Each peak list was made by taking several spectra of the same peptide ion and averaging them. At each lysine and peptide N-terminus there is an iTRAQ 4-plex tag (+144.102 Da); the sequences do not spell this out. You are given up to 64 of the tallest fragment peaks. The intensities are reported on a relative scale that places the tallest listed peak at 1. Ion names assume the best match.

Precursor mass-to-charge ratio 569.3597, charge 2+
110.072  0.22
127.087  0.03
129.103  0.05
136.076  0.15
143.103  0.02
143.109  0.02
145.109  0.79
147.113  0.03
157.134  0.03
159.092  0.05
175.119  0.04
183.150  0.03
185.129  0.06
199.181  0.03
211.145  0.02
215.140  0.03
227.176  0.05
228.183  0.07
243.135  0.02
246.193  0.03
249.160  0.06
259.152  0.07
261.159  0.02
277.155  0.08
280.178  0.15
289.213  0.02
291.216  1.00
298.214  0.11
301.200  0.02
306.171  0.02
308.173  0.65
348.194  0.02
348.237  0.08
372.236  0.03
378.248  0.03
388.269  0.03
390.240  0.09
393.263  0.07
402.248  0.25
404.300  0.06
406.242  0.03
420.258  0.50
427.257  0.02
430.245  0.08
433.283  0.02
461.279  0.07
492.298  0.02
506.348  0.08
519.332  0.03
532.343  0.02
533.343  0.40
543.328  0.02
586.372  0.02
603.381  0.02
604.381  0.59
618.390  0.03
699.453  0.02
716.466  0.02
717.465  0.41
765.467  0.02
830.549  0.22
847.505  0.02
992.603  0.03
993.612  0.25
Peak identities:
y1 291.216
y2 420.258
y3 533.343
y4 604.381
y5 717.465
y6 830.549
b1 308.173
b6 847.505
y2-18 402.248
y4-18 586.372
y5-18 699.453
a1 280.178
a2 393.263
a3 506.348
internal LA-28 157.134
internal LA 185.129
internal IL-28 199.181
internal IE-28 215.140
internal IL 227.176
internal IE 243.135
internal ILA 298.214
internal LAIE 427.257
imm. Y 136.076
whole tag 145.109
Peptide matches:
1) YILAIEK, probability 99%
Modified residues: only the fixed ones; Theoretical neutral mass: 1136.7049 Da; Share of listed intensity explained: 75%; From protein: Adenylosuccinate synthetase (Adss, Q8IDF6); Protein positions: 409-415; Taxon: Plasmodium falciparum

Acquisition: The sample is from Plasmodium falciparum. Fragmentation = HCD.